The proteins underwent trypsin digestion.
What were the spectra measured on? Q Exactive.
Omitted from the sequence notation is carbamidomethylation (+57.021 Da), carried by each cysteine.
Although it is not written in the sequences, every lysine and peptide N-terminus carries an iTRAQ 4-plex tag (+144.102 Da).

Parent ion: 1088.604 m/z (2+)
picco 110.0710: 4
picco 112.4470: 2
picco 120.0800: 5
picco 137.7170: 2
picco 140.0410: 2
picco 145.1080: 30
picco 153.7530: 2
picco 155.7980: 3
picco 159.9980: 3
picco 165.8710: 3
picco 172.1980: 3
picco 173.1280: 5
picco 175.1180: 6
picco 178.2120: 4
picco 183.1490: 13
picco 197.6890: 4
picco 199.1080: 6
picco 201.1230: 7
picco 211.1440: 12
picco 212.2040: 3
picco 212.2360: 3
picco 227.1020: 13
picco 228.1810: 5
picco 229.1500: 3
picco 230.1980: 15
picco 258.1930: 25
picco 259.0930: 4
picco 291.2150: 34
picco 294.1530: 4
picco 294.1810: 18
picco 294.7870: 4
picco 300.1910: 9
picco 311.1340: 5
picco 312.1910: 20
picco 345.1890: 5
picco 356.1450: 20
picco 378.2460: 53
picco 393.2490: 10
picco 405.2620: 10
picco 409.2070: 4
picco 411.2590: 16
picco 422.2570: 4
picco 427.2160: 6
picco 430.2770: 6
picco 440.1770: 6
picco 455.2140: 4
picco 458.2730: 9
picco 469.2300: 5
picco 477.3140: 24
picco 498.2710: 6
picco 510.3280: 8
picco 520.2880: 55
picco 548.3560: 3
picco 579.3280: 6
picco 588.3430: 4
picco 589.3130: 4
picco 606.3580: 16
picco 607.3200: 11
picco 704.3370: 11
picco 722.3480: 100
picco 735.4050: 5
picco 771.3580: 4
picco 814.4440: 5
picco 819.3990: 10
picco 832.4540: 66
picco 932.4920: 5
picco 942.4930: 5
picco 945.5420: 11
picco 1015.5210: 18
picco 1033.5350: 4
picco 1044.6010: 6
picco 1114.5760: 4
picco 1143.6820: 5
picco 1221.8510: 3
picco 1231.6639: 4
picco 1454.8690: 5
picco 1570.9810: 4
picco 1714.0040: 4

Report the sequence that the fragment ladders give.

Given a precursor m/z of 1088.604 and a charge of 2+, the neutral mass equals 2175.193 Da.

In the y series, reading runs from the C-terminus and begins at water plus a proton (19.018):
y1 291.2150: +272.1972 = K(+144.10)
y2 378.2460: +87.0310 = S
y3 477.3140: +99.0680 = V
y4 606.3580: +129.0440 = E
y5 735.4050: +129.0470 = E
y6 832.4540: +97.0490 = P
y7 945.5420: +113.0880 = L/I
y8 1044.6010: +99.0590 = V
y9 1143.6820: +99.0810 = V
y? 1454.8690: +311.1870 = an unresolved gap
Spacing between the final y ion and MH+: 721.33 = an unresolved gap

From the N-terminus, the b series, with one proton (1.007) as its origin:
b1 258.1930: +257.1857 = L/I with the terminal +144.10
b2 405.2620: +147.0690 = F
b3 520.2880: +115.0260 = D
b4 607.3200: +87.0320 = S
b5 722.3480: +115.0280 = D
b6 819.3990: +97.0510 = P
b7 932.4920: +113.0930 = L/I
b8 1033.5350: +101.0430 = T
b10 1231.6639: +198.1289 = a gap consistent with V + V

Matched to LFDSDPITVVLPEEVSK, 2175.192 Da calc. Caveat: nothing in these steps tells L from I.

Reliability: almost certain, 99%
Ions assigned:
291.2150 → y1
378.2460 → y2
477.3140 → y3
606.3580 → y4
735.4050 → y5
832.4540 → y6
945.5420 → y7
1044.6010 → y8
1143.6820 → y9
1454.8690 → y12
258.1930 → b1
405.2620 → b2
520.2880 → b3
607.3200 → b4
722.3480 → b5
819.3990 → b6
932.4920 → b7
1033.5350 → b8
1231.6639 → b10
588.3430 → y4-H2O
814.4440 → y6-H2O
589.3130 → b4-H2O
704.3370 → b5-H2O
1015.5210 → b8-H2O
1114.5760 → b9-H2O
230.1980 → a1
579.3280 → a4
173.1280 → int(TV-CO)
183.1490 → int(PI-CO)
199.1080 → int(PE-CO)
201.1230 → int(TV)
211.1440 → int(PI)
227.1020 → int(PE)
259.0930 → int(EE)
294.1810 → int(PIT-H2O)
300.1910 → int(TVV)
312.1910 → int(PIT)
356.1450 → int(PEE)
411.2590 → int(PITV)
427.2160 → int(DPIT)
455.2140 → int(PEEV)
469.2300 → int(LPEE)
510.3280 → int(PITVV)
120.0800 → F immonium
145.1080 → tag ion